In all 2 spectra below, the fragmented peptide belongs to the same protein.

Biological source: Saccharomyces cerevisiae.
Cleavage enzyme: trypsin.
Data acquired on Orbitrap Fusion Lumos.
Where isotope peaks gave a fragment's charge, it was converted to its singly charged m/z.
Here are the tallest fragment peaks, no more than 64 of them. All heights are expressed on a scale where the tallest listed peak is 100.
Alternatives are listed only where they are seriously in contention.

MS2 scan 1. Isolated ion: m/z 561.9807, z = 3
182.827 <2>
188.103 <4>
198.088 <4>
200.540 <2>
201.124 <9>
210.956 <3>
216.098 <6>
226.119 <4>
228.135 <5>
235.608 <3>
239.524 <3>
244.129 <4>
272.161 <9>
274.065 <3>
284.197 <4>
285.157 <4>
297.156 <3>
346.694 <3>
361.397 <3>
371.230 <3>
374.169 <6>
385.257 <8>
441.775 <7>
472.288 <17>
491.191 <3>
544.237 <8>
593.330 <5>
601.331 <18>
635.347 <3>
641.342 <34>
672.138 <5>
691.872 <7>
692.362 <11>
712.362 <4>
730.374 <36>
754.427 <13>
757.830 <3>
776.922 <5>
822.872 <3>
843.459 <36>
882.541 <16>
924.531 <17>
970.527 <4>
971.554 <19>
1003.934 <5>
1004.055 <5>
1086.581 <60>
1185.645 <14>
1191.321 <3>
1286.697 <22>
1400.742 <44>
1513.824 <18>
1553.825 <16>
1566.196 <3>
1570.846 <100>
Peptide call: IGLNTVDKLEESPLR
Chance of being right: 99%
Competing matches: -
Matched peaks: 188.10 [int. NT-CO], 198.09 [int. NT-H2O], 201.12 [int. TV], 216.10 [int. NT], 228.14 [y4-NH3++], 244.13 [int. DK], 284.20 [b3], 285.16 [int. GLN], 371.23 [int. KLE], 385.26 [y3], 472.29 [y4], 593.33 [y10++], 601.33 [y5], 641.34 [b12-H2O++], 691.87 [y12-H2O++], 692.36 [y12-NH3++], 712.36 [y6-H2O], 730.37 [y6], 776.92 [y14-H2O++], 843.46 [y7], 971.55 [y8], 1086.58 [y9], 1185.65 [y10], 1286.70 [y11], 1400.74 [y12], 1513.82 [y13], 1553.83 [y14-NH3], 1570.85 [y14]

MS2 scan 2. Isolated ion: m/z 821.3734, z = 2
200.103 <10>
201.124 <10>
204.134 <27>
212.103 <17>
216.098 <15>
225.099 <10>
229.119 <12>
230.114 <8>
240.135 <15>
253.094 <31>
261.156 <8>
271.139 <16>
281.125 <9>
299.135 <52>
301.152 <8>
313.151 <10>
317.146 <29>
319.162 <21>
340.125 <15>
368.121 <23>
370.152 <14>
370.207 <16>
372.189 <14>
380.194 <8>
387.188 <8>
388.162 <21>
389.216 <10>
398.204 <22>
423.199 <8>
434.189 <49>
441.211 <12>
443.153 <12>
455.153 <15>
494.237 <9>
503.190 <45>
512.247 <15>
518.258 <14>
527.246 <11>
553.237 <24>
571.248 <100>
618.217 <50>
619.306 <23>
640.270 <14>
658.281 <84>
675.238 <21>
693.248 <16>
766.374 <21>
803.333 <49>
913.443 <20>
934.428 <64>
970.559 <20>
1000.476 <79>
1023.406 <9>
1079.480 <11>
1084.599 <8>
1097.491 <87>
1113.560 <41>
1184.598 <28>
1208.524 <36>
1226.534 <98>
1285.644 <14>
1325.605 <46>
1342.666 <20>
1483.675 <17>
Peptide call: SAGTVEYLYSHDDGK
Chance of being right: 99%
Competing matches: -
Matched peaks: 201.12 [int. TV], 204.13 [y2], 212.10 [int. AGT-H2O], 216.10 [b3], 225.10 [int. SH], 229.12 [int. VE], 230.11 [int. AGT], 253.09 [int. HD], 299.14 [b4-H2O], 301.15 [y3-H2O], 317.15 [b4], 319.16 [y3], 340.13 [int. SHD], 368.12 [int. HDD], 370.15 [int. YSH-H2O], 387.19 [int. GTVE], 388.16 [int. YSH], 398.20 [b5-H2O], 434.19 [y4], 455.15 [int. SHDD], 503.19 [int. YSHD], 527.25 [b6-H2O], 553.24 [y5-H2O], 571.25 [y5], 640.27 [y6-H2O], 658.28 [y6], 803.33 [y7-H2O], 934.43 [y8], 1079.48 [y9-H2O], 1097.49 [y9], 1208.52 [y10-H2O], 1226.53 [y10], 1325.61 [y11], 1483.68 [y13]

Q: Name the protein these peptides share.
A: Acetyl-CoA carboxylase (ACC1, Q00955).